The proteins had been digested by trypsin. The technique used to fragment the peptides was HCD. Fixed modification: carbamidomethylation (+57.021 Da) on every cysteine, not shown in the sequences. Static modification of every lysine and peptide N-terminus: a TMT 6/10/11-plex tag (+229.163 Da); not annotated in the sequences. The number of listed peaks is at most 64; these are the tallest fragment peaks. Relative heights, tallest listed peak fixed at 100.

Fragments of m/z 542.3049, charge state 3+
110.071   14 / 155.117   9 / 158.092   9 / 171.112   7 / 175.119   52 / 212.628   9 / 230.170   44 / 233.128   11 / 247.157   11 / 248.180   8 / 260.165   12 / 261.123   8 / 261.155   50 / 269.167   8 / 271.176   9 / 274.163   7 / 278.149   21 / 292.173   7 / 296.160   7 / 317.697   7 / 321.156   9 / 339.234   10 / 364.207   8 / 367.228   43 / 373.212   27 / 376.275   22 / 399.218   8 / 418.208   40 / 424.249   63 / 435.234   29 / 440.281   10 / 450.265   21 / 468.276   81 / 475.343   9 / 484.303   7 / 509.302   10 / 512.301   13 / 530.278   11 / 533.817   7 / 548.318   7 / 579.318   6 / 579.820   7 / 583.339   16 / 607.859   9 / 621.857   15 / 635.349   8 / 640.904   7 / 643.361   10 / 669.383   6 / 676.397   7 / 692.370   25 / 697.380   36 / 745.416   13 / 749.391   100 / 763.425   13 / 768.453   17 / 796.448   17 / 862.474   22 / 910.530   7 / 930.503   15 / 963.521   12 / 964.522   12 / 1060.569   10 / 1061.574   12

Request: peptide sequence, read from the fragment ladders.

The precursor's neutral mass is 1623.893 Da, given m/z 542.3049 and charge 3+.

y ions in order from the C-terminus, measured from water plus a proton (19.018):
y1 175.119: +156.101 = R
y3 435.234: +260.115 = a gap consistent with L/I + M(+15.99), or P + Y
y4 548.318: +113.084 = L/I
y5 635.349: +87.031 = S
y6 692.370: +57.021 = G
y7 749.391: +57.021 = G
y8 862.474: +113.083 = L/I
y9 963.521: +101.047 = T
y10 1060.569: +97.048 = P
Gap between the last y ion and the whole peptide (MH+): 564.33 = unidentified residues

Here is the b series, read from the N-terminus and starting from a proton (1.007):
b1 367.228: +366.221 = H with the terminal +229.16
b2 468.276: +101.048 = T
b(n) 763.425: +295.149 = unidentified residues

Given the precursor mass, the b ion at 468.276 and the y ion at 1060.569 break bonds that are 97.06 apart: P

Reading, N- to C-terminus: HTPPTLGGSL[260.115 Da]R (unresolved stretches are given as masses). Leu and Ile weigh the same, so both are written L.

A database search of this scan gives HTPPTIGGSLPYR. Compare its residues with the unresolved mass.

The gap of 260.115 is PY, calculated 260.116.
Whole peptide: calculated 1623.894 Da, measured 1623.893.

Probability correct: 99%
Fragment ions:
ion	m/z
H immonium	110.071
y1-NH3+	158.092
internal-IG	171.112
y1+	175.119
cleaved tag	230.170
internal-PY-CO	233.128
internal-PY	261.123
b3-H2O++	274.163
internal-TPP-H2O	278.149
internal-TPP	296.160
y2-NH3+	321.156
a1+	339.234
b1+	367.228
b5-H2O++	373.212
y3-NH3+	418.208
y3+	435.234
a2+	440.281
b2-H2O+	450.265
b2+	468.276
y4+	548.318
y11++	579.318
y11++ 13C	579.820
y5+	635.349
y6+	692.370
b5-H2O+	745.416
y7+	749.391
b5+	763.425
y8+	862.474
y9+	963.521
y9+ 13C	964.522
y10+	1060.569
y10+ 13C	1061.574